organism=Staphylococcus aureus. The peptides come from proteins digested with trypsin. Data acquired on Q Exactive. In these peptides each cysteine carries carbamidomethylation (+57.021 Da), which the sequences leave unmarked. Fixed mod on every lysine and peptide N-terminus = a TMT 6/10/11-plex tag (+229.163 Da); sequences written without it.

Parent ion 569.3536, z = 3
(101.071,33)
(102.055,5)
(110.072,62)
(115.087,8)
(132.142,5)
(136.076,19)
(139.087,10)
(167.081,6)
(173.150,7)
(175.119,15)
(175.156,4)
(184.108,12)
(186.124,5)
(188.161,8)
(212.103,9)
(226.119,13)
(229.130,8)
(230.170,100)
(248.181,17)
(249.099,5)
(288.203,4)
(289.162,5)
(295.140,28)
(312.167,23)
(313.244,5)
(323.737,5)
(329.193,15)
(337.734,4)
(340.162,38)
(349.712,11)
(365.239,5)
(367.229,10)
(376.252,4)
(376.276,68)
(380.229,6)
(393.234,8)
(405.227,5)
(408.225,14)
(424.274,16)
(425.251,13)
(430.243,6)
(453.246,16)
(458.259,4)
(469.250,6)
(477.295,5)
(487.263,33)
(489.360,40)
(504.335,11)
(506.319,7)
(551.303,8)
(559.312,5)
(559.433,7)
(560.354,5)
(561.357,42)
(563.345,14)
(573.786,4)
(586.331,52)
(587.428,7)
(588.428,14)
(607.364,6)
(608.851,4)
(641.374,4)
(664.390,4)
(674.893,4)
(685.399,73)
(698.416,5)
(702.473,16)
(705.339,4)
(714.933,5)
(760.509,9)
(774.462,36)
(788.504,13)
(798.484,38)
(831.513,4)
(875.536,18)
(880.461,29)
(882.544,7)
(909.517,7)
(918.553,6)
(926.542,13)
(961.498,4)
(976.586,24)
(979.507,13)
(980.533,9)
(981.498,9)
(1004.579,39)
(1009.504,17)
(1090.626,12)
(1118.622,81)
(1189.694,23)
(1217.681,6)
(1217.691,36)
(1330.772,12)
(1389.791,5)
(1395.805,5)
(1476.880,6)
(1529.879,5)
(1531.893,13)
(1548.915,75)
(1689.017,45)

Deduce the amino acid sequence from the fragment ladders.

In neutral form, the 3+ precursor at m/z 569.3536 has a mass of 1705.039 Da.

Start at 19.018 (water plus a proton) and follow the y series from the C-terminus:
y1 376.276: +357.258 = K(+229.16)
y2 489.360: +113.084 = L/I
y3 588.428: +99.068 = V
y4 702.473: +114.045 = N
y5 831.513: +129.040 = E
y6 918.553: +87.040 = S
MH+ - last y ion: 787.49 = an unresolved gap

b ladder from the N-terminus, baseline proton = 1.007:
b1 587.428: +586.421 = K(+229.16) with the terminal +229.16
b3 788.504: +201.076 = a gap that could be N + S
b4 875.536: +87.032 = S
b5 1004.579: +129.043 = E
b6 1118.622: +114.043 = N
b7 1217.691: +99.069 = V
b8 1330.772: +113.081 = L/I
What is left from the last b ion to MH+ less water: 357.26 = K(+229.16)

So far the sequence reads K[201.076 Da]SENVLK, with masses in place of the unread parts. L stands for leucine or isoleucine, which have the same mass.

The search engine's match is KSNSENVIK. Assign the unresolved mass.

SN accounts for the 201.076 gap (calc. 201.075).
Its calculated mass is 1705.034 Da, and the precursor gives 1705.039.

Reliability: 99%
Interpreted peaks: 230.170 = intact tag, 1118.622 = b6, 376.276 = y1, 489.360 = y2, 1004.579 = b5, 1217.691 = b7, 976.586 = a5, 1189.694 = a7, 875.536 = b4, 702.473 = y4, 588.428 = y3, 563.345 = precursor-H2O^3, 788.504 = b3, 1330.772 = b8, 1090.626 = a6, 760.509 = a3, 551.303 = b6-NH3^2, 559.433 = a1, 587.428 = b1, 918.553 = y6, 102.055 = imm E, 831.513 = y5, 337.734 = b2^2